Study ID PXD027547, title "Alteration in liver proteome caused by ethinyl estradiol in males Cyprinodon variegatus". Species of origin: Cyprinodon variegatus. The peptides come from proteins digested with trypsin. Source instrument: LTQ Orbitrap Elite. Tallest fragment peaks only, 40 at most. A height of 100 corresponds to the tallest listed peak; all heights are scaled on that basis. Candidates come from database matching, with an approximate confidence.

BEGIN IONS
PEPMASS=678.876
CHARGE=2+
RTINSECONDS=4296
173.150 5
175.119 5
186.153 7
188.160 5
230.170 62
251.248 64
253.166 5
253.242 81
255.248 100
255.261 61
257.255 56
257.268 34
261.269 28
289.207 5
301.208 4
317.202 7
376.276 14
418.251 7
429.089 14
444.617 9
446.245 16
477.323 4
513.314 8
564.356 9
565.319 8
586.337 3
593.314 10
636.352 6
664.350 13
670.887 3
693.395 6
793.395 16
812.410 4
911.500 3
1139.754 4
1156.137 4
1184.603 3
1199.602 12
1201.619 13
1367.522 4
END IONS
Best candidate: (+229.16)-SEFAESTK(+229.16) 99%
Modified residues: a TMT 6/10/11-plex tag on the N-terminus and a TMT 6/10/11-plex tag on K8; Molecular formula: C54[13C]8H99N11[15N]2O20; Calculated monoisotopic mass: 1355.7338 Da; Backbone bonds with an ion: 7 of 7; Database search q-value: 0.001; Protein: Apolipoprotein C-I (A0A3Q2ECG4); Location: 57-64; Measured neutral mass: 1355.737 Da; Specificity: one end was not made by the enzyme; Residues whose order the peaks leave open: none
Fragment ions: intact tag (230.170) | a1 (289.207) | b1 (317.202) | y1 (376.276) | a2 (418.251) | b2 (446.245) | y2 (477.323) | y3 (564.356) | a3 (565.319) | b3 (593.314) | a4 (636.352) | b4 (664.350) | y4 (693.395) | b5 (793.395) | y6 (911.500)